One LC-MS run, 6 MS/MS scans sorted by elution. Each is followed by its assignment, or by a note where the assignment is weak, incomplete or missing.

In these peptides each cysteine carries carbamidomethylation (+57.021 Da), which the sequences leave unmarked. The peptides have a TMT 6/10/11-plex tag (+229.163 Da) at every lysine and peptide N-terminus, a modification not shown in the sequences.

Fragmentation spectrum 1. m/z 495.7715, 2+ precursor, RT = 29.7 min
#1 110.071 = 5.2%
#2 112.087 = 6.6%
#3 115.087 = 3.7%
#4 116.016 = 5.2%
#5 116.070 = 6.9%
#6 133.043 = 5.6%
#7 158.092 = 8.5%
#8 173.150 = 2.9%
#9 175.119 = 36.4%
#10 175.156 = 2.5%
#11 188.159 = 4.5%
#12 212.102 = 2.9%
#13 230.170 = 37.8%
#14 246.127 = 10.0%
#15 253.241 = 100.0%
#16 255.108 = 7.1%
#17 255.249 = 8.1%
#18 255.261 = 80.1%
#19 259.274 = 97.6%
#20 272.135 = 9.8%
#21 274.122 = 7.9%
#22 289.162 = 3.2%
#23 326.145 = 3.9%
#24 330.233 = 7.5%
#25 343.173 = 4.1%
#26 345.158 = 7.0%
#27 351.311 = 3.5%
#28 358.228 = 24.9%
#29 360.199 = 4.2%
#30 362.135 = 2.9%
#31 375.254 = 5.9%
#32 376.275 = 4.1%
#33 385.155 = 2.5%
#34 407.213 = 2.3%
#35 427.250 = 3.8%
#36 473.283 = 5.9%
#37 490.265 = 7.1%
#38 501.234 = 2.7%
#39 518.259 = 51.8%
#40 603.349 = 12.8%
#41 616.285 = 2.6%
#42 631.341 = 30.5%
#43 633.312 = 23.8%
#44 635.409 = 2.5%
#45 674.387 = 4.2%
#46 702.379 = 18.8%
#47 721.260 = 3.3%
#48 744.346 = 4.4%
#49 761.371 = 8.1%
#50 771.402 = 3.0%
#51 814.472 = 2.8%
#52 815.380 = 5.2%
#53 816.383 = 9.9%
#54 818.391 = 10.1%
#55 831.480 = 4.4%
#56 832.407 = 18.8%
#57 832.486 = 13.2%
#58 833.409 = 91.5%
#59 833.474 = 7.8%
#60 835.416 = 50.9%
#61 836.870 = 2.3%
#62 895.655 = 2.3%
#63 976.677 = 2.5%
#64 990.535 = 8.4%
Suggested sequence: not identified
Measured neutral mass: 989.528 Da

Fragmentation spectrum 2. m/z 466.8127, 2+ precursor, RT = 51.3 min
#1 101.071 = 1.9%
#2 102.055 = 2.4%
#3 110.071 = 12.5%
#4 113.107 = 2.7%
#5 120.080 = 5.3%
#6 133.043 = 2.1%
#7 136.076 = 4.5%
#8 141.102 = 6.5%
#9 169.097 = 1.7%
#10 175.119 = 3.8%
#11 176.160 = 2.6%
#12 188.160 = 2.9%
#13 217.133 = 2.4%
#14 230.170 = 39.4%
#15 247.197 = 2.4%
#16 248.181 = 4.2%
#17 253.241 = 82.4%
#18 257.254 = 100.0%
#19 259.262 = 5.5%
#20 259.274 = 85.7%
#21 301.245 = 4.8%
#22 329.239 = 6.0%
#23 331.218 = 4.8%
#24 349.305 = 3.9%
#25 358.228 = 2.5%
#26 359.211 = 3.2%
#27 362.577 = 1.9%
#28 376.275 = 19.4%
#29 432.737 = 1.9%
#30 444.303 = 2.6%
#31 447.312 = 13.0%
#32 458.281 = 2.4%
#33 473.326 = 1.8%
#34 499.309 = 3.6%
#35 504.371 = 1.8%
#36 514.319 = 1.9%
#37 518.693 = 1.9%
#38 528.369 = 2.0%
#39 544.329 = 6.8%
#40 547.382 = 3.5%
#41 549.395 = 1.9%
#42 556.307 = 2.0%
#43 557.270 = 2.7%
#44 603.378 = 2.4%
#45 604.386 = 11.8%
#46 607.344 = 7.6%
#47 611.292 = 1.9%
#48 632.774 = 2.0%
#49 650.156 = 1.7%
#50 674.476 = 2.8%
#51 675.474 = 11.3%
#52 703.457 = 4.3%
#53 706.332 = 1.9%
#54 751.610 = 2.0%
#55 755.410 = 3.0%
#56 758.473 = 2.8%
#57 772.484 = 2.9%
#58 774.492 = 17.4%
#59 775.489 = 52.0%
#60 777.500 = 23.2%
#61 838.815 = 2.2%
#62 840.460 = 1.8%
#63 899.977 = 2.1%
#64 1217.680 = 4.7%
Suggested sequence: unidentified
Measured neutral mass: 931.611 Da

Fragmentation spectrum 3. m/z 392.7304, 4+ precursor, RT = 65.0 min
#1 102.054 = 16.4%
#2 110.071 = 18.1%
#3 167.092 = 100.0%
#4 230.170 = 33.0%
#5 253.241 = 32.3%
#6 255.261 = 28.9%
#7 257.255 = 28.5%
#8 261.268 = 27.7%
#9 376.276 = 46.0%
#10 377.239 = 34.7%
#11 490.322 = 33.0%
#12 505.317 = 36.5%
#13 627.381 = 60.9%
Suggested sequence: FLHPANGPEK
Assignment confidence: highly likely
Modifications: only the fixed ones | Error: +0.1 ppm | Organism: Mytilus galloprovincialis | Measured neutral mass: 1566.892 Da
Assignments: 376.276 y1 | 505.317 y2 | 377.239 b1 | 490.322 b2 | 627.381 b3 | 102.054 E immonium | 110.071 H immonium | 230.170 tag ion

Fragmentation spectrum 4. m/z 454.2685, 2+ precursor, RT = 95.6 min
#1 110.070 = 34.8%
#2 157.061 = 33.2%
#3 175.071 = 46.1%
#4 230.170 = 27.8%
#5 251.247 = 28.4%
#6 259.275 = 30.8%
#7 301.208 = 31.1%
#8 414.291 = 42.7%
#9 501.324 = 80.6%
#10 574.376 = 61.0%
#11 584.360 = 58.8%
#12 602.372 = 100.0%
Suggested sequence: ALSTISS
Assignment confidence: about even
Measured neutral mass: 906.522 Da
Assignments: 301.208 b1 | 414.291 b2 | 501.324 b3 | 602.372 b4 | 175.071 y2-H2O | 584.360 b4-H2O | 574.376 a4 | 230.170 tag ion

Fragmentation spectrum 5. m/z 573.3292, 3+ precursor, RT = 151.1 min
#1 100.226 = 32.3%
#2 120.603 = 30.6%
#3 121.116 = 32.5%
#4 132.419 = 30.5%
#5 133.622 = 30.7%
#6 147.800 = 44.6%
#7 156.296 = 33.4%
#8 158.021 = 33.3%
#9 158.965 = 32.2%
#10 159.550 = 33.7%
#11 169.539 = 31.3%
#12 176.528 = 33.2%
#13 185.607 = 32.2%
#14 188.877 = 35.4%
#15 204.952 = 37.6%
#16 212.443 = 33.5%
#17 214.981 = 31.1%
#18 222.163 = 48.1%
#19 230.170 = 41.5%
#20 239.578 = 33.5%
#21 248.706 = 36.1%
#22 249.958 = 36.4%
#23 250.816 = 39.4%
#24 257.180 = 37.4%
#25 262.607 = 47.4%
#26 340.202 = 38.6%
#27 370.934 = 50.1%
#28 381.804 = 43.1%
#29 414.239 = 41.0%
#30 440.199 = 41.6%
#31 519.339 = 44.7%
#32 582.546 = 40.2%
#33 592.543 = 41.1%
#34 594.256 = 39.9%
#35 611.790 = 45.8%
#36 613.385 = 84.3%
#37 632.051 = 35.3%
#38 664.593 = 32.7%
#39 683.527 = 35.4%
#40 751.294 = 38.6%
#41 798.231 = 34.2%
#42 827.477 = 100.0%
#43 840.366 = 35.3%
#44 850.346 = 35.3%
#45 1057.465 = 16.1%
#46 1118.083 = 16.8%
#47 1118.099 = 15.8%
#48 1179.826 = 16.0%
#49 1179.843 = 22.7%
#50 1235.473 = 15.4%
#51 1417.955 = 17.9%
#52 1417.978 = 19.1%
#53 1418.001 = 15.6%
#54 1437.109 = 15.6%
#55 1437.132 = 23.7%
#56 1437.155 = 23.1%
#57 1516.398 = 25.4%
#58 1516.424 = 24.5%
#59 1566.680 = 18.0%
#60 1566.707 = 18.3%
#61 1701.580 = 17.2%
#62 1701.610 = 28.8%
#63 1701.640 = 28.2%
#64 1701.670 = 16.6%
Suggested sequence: no reliable match
Measured neutral mass: 1716.966 Da

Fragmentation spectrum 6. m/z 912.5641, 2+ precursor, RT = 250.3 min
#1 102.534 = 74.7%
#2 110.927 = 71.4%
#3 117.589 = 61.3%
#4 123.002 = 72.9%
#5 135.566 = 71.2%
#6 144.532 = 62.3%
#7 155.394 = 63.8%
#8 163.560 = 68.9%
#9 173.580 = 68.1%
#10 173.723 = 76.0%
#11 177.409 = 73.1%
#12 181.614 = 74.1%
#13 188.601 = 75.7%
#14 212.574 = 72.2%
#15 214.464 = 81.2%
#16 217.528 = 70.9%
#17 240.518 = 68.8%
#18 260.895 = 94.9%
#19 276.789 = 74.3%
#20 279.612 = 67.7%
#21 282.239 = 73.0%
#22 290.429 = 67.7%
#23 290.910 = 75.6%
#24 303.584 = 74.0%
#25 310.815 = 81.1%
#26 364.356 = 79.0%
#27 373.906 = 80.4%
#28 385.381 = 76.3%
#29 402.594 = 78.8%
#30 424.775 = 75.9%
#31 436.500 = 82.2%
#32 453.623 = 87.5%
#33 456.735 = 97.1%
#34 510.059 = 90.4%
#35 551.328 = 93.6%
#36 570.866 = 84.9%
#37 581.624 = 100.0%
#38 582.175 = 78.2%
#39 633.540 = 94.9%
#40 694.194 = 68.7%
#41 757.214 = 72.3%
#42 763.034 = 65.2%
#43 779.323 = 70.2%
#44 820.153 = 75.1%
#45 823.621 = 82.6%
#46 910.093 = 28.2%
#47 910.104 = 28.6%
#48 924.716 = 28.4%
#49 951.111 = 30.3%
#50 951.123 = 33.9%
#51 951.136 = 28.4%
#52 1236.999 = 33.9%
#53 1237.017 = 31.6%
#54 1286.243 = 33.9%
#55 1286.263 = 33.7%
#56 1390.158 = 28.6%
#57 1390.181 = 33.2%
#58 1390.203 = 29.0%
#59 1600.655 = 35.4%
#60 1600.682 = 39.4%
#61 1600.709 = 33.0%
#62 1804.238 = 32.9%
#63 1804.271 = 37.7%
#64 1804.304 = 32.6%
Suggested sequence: unidentified
Measured neutral mass: 1823.114 Da

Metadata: organism=Mytilus galloprovincialis. Experimental condition: run type: fraction series; material: gills; mixed conditions: control, solvent control (acetone) and TDCPP 10 µg/L at 7 and 28 days; extract: high pH reversed-phase peptide fraction; fraction: fraction 4. Cleaved with trypsin. MS/MS acquired on LTQ Orbitrap Elite.